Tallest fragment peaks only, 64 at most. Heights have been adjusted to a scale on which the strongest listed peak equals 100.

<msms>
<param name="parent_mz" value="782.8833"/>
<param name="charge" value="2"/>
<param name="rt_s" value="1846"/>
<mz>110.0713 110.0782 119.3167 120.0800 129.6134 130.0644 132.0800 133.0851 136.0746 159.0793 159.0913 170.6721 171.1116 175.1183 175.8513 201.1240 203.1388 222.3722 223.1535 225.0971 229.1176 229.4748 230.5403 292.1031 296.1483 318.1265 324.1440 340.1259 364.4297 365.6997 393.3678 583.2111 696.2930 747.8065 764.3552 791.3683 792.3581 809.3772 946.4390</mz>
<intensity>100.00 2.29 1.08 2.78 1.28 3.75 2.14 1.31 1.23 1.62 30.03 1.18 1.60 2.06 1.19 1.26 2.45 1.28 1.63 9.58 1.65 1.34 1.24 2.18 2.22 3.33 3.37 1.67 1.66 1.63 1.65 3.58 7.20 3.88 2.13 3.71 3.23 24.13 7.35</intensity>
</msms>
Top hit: HSDNELLHWMVAL (high)
Mods: none
Formula: C70H105N19O20S
Mass error: +1.1 ppm
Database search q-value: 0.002
Specificity: one end was not made by the enzyme
Stretches of unproven order: H1-S2, N4-E5, W9-V11, A12-L13
Ions assigned: imm H 110.0713, imm W 159.0913, internal VA 171.1116, y2 203.1388, b2 225.0971, internal HW-CO 296.1483, internal WM 318.1265, internal HW 324.1440, b3 340.1259, b5 583.2111, b6 696.2930, b7-H2O 791.3683, b7-NH3 792.3581, b7 809.3772, b8 946.4390

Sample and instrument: The enzyme used for digestion was trypsin. Fragmented using HCD.